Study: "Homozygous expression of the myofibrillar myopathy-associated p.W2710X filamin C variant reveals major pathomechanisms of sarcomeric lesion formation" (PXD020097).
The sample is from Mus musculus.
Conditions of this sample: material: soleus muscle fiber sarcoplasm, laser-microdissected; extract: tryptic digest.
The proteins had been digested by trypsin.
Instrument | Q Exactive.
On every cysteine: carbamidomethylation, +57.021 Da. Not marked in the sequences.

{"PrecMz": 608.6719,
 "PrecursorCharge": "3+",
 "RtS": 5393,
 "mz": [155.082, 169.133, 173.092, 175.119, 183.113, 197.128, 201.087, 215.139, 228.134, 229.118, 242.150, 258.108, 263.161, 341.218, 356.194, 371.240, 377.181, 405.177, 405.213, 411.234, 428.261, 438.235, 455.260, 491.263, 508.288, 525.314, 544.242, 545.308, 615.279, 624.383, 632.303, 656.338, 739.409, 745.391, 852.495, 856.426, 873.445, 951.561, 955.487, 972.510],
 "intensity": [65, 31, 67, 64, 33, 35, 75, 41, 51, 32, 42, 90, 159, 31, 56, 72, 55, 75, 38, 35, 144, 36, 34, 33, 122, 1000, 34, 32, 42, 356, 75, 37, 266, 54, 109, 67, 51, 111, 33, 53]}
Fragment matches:
  155.082 int. PG
  169.133 int. VP-CO
  173.092 a2
  175.119 y1
  197.128 int. VP
  201.087 b2
  228.134 int. IN
  229.118 int. ID
  242.150 int. LQ
  258.108 b3
  263.161 y5++
  341.218 int. INL
  356.194 int. NLQ
  371.240 y3
  377.181 a4
  405.177 b4
  411.234 y4-NH3
  428.261 y4
  455.260 int. NLQV
  508.288 y5-NH3
  525.314 y5
  615.279 b6-NH3
  624.383 y6
  632.303 b6
  739.409 y7
  745.391 b7
  852.495 y8
  856.426 b8-NH3
  873.445 b8
  951.561 y9
  955.487 b9-NH3
  972.510 b9
Putative peptide: AEGFINLQVIDVPGPVR
Match confidence: very high, 99%
Close rivals: none
Modified residues: none; Elemental formula: C83H134N22O24; Precursor error: -0.1 ppm; Backbone bonds with an ion: 13 of 16; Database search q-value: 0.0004; Observed mass: 1822.994 Da; Order taken from the database: A1-E2, I5-N6, P15-V16